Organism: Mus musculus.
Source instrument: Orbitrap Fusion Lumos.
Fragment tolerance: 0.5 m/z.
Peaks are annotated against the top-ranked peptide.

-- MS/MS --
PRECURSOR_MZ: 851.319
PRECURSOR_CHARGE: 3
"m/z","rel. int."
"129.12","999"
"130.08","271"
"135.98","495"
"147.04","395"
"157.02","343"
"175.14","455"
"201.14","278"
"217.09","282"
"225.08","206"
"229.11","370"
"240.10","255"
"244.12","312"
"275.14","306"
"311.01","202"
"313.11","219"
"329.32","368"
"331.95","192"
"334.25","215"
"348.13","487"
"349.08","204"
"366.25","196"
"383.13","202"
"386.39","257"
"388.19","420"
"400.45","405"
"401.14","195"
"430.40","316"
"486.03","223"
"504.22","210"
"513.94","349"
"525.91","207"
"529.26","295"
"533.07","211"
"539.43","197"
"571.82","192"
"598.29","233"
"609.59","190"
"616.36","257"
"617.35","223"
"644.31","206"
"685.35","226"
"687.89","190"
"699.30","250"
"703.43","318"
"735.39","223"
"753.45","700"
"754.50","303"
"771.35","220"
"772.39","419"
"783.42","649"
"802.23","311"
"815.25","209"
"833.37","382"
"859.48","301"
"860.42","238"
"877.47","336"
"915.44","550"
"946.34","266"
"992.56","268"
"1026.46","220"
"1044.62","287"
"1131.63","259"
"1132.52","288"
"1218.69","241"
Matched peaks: 129.12 y1-H2O, 147.04 y1, 225.08 b2-H2O, 275.14 y2, 331.95 y5(2+), 366.25 y6-H3PO4(2+), 529.26 b5, 533.07 y4, 571.82 y9-H3PO4(2+), 598.29 b6-H2O, 616.36 b6, 644.31 y5-H2O, 685.35 b7-H2O, 703.43 b7, 772.39 b8-H2O, 877.47 b9
ID: [Acetyl]-AEAKSSSSSSSSSSEDS[Phospho]S[Phospho]EEEKK
Probability: 0.30
Could also be: [Acetyl]-AEAKSSSSSS[Phospho]SSSSEDSS[Phospho]EEEKK (0.05); [Acetyl]-AEAKSSSSSSSSSS[Phospho]EDSS[Phospho]EEEKK (0.05); [Acetyl]-AEAKSSSSSSSS[Phospho]SSEDSS[Phospho]EEEKK (0.05); something else (0.55)
The peaks do not settle the modification site.
Neutral mass: 2550.935 Da